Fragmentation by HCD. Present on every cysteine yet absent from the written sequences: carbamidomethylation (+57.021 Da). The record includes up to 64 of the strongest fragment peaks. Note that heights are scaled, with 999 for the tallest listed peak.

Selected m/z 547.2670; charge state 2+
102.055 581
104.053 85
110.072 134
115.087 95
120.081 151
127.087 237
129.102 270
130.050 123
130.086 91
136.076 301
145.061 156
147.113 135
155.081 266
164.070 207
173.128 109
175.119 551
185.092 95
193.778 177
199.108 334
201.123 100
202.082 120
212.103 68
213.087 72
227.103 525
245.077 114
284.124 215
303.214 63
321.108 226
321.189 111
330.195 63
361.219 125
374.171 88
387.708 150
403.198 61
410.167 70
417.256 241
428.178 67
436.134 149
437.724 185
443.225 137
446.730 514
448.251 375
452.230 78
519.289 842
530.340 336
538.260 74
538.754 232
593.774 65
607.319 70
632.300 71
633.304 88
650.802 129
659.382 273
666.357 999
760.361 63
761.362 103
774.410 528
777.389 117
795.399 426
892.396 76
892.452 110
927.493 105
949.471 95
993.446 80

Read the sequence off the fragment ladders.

The neutral mass is 1092.519 Da for the 2+ precursor at m/z 547.2670.

We read the y series from the C-terminus, starting from water plus a proton (19.018):
y1 175.119: +156.101 = R
y3 361.219: +186.100 = a gap (could be S + V, in either order)
y4 448.251: +87.032 = S
y5 519.289: +71.038 = A
y6 666.357: +147.068 = F
y7 795.399: +129.042 = E
y8 892.452: +97.053 = P
y9 949.471: +57.019 = G
Final y -> MH+: 144.06 = a gap (could be G + S, in either order)

b fragments, read from the N-terminus, starting with one proton (1.007):
b2 145.061: +144.054 = a gap (could be G + S, in either order)
b3 202.082: +57.021 = G
b5 428.178: +226.096 = a gap (could be E + P, in either order)

Partial sequence: (144.054 Da)GPEFAS(186.100 Da)R.

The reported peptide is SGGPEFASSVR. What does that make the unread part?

SG weighs 144.053, for the gap of 144.054.
SV weighs 186.100, for the gap of 186.100.
The whole peptide comes to 1092.520 Da, against 1092.519 measured.

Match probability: 0.99
Peak labels:
ion	m/z
y1	175.12
y3	361.22
y4	448.25
y5	519.29
y6	666.36
y7	795.40
y8	892.45
y8++	446.73
y9	949.47
b2	145.06
b3	202.08
b5	428.18
y7-H2O	777.39
y8-H2O++	437.72
b5-H2O	410.17
p-H2O++	538.26
p-NH3++	538.75
int. GP-CO	127.09
int. GP	155.08
int. PE-CO	199.11
int. GGP	212.10
int. PE	227.10
int. GPE	284.12
int. PEF	374.17
immonium E	102.06
immonium F	120.08